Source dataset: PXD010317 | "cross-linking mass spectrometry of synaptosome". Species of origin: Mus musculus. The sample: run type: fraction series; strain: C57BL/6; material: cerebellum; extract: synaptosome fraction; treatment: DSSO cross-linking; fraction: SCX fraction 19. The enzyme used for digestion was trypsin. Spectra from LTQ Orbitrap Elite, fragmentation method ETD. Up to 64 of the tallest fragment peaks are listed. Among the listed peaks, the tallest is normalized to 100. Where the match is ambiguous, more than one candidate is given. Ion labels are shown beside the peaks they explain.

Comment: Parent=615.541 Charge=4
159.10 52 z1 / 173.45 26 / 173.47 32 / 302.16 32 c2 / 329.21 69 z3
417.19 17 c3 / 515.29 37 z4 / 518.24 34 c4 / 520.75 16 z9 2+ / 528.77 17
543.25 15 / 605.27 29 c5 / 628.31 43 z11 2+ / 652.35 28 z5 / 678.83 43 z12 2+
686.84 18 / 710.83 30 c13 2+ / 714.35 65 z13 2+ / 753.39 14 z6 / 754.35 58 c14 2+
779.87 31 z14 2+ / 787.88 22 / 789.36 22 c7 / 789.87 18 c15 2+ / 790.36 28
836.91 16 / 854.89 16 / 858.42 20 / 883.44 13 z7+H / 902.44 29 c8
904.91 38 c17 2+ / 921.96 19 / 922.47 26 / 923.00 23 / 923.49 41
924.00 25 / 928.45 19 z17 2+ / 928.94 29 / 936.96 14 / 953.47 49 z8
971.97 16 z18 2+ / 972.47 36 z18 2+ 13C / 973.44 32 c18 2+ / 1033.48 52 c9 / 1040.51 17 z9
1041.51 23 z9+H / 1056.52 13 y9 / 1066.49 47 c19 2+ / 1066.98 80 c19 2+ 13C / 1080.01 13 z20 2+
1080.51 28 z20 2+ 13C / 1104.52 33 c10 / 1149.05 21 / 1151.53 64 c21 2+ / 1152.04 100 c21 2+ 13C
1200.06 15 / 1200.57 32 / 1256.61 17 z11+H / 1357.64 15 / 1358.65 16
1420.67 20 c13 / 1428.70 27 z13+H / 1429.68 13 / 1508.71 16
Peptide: FHDTSSPLMATQSSAETHWAVR
ID confidence: secure
Elemental formula: C106H159N31O35S | Bonds covered: 17 of 21 | Protein: Epidermal growth factor receptor substrate 15-like 1 (Eps15l1, Q60902) | Protein positions: 103-124 | Organism: Mus musculus | Observed mass: 2458.135 Da | Order not shown by the fragments: F1-H2, S6-P7, Q12-S13, A20-V21